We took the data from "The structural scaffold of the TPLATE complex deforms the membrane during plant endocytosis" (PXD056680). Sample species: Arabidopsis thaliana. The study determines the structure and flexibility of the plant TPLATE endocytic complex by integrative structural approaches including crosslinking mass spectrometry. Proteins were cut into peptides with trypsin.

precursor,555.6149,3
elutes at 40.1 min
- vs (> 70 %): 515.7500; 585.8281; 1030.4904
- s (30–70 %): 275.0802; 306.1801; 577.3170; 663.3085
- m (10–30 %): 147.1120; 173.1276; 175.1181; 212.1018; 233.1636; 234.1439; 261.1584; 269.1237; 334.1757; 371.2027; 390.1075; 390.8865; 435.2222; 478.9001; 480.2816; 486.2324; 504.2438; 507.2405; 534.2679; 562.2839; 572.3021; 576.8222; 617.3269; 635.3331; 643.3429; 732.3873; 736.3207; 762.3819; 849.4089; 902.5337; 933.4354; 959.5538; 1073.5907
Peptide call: [Carbamidomethyl]-LYTSIPGNVEYHSK
Probability correct: 70%
Other candidates: none found
Identified fragments:
m/z 147.1120: y1
m/z 234.1439: y2
m/z 371.2027: y3
m/z 534.2679: y4
m/z 663.3085: y5
m/z 762.3819: y6
m/z 933.4354: y8
m/z 1030.4904: y9
m/z 515.7500: y9^2
m/z 334.1757: b2
m/z 435.2222: b3
m/z 635.3331: b5
m/z 732.3873: b6
m/z 507.2405: y9-17^2
m/z 504.2438: b4-18
m/z 617.3269: b5-18
m/z 306.1801: a2
m/z 269.1237: PGN internal